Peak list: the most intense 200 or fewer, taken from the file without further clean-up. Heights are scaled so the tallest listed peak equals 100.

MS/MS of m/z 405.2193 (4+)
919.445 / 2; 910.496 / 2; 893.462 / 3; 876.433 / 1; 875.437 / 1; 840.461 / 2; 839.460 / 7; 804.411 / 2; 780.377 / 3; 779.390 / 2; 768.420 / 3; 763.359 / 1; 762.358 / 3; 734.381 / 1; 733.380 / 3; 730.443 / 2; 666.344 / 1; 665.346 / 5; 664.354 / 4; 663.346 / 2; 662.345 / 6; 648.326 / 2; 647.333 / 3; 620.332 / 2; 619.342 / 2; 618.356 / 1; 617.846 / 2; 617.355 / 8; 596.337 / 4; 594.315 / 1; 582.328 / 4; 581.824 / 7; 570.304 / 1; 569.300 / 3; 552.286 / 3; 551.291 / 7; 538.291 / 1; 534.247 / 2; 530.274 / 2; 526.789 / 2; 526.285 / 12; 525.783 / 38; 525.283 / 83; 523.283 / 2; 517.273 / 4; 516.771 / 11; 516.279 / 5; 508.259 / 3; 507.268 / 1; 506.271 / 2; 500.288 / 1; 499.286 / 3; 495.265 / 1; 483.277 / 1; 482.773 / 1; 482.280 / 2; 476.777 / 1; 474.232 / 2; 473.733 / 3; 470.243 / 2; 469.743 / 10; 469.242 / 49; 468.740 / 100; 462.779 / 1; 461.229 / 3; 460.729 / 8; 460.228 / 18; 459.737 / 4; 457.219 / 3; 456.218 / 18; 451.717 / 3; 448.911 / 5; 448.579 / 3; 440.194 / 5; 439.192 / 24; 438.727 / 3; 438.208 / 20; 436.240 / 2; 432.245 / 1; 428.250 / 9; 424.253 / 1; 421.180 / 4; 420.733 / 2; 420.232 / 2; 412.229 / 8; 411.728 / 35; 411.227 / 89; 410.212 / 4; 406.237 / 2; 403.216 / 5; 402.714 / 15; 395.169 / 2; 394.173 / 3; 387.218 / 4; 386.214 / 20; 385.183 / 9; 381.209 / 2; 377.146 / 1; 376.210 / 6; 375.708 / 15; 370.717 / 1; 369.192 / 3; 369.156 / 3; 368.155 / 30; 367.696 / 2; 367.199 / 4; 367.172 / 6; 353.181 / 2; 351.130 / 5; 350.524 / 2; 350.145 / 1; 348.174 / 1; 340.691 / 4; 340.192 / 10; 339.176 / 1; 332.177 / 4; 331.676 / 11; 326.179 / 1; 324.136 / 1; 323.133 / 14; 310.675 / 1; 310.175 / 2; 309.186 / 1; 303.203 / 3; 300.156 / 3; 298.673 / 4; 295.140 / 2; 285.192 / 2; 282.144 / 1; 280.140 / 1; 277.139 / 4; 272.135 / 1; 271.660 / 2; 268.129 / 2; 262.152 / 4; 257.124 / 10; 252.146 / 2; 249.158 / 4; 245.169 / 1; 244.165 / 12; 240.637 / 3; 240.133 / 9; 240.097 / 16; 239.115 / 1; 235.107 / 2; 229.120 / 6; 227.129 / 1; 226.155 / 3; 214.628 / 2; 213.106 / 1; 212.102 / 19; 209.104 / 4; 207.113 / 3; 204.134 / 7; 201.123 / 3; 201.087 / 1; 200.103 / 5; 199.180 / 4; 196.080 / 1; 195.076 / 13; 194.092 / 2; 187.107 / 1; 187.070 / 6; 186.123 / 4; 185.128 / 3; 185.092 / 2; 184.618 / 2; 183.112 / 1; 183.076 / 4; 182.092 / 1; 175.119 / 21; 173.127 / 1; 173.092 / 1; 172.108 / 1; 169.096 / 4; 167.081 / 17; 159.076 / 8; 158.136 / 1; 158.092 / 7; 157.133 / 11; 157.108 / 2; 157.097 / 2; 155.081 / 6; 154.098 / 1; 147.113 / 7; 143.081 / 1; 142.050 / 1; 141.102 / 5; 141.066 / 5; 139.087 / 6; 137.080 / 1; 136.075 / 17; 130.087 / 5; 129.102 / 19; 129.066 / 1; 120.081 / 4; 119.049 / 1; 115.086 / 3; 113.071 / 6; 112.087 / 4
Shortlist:
#1 [+57.0215]-QAQAIIDAAHRPNR | 0.35
Neutral mass: 1616.848 Da
Labelled peaks: immonium R-NH3 (112.087), internal AA-CO (115.086), internal AA (143.081), y1-H2O (157.108), internal AI-CO (157.133), a1 (158.092), internal AI-CO isotope (158.136), internal DA-CO (159.076), internal AQ-CO (172.108), y1 (175.119), internal AI (185.128), internal DA (187.070), internal AQ (200.103), internal ID-CO (201.123), internal AH (209.104), internal PN (212.102), internal PN isotope (213.106), y5 3+ (227.129), internal ID (229.120), b2-H2O (239.115), b2-NH3 (240.097), b2 (257.124), y4 2+ (271.660), y2-NH3 (272.135), internal AAH (280.140), internal IDA (300.156), y5-NH3 2+ (331.676), y5-NH3 2+ isotope (332.177), y5 2+ (340.192), y5 2+ isotope (340.691), y9 3+ (350.524), b3-H2O (367.172), y6-NH3 2+ (367.199), b3-NH3 (368.155), b3-NH3 isotope (369.156), y6 2+ (375.708), y6 2+ isotope (376.210), b3 (385.183), y3 (386.214), y3 isotope (387.218), internal DAAH (395.169), y7-NH3 2+ (402.714), y7-NH3 2+ isotope (403.216), y7 2+ (411.227), y7 2+ isotope (411.728), y7 2+ 2nd isotope (412.229), internal AAHR (436.240), b4-H2O (438.208), b4-NH3 (439.192), b4-NH3 isotope (440.194), b4 (456.218), b4 isotope (457.219), y8-H2O 2+ (459.737), y8-NH3 2+ (460.228), y8-NH3 2+ isotope (460.729), y8-NH3 2+ 2nd isotope (461.229), y8 2+ (468.740), y8 2+ isotope (469.242), y8 2+ 2nd isotope (469.743), y8 2+ 3rd isotope (470.243), y9-H2O 2+ (516.279), y9-NH3 2+ (516.771), y9-NH3 2+ isotope (517.273), y9 2+ (525.283), y9 2+ isotope (525.783), y9 2+ 2nd isotope (526.285), y9 2+ 3rd isotope (526.789), b5-H2O (551.291), b5 (569.300), b5 isotope (570.304), y10 2+ (581.824), y10 2+ isotope (582.328), y5-NH3 (662.345), y5-NH3 isotope (663.346), y6-NH3 (733.380), y6-NH3 isotope (734.381), y8-NH3 (919.445)

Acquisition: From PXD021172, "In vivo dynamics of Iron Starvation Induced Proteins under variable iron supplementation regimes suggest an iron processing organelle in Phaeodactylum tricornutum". Taxon: Phaeodactylum tricornutum. Sample conditions: material: cells. The protein sample was treated with trypsin for digestion. Spectrometer: Q Exactive Plus.